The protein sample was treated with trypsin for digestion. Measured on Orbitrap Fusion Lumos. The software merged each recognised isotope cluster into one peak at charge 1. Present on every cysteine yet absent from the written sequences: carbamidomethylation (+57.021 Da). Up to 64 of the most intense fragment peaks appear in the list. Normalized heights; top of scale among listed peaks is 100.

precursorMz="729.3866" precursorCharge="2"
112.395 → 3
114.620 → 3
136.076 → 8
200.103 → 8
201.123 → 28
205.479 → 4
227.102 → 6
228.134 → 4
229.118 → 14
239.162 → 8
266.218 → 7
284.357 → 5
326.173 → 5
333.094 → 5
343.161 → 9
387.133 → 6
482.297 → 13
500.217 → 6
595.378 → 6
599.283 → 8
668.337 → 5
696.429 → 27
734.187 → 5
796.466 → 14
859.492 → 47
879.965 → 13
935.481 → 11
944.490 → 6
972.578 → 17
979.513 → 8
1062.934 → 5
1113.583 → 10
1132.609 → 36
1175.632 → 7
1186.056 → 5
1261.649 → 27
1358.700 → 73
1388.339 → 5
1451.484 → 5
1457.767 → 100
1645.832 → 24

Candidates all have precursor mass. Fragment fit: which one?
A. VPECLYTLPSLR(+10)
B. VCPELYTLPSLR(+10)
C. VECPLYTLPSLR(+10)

Answer: A (VPECLYTLPSLR(+10)). Matching the b and y ions to the spectrum gives 10 for A, 7 for B and 8 for C.

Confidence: very high
Fragment ions: 136.076 (imm(Y)), 201.123 (SL internal), 227.102 (PE internal), 326.173 (b3), 387.133 (PEC internal), 482.297 (y4), 500.217 (PECL internal), 595.378 (y5), 599.283 (b5), 696.429 (y6), 859.492 (y7), 972.578 (y8), 1132.609 (y9), 1261.649 (y10), 1358.700 (y11), 1457.767 (precursor)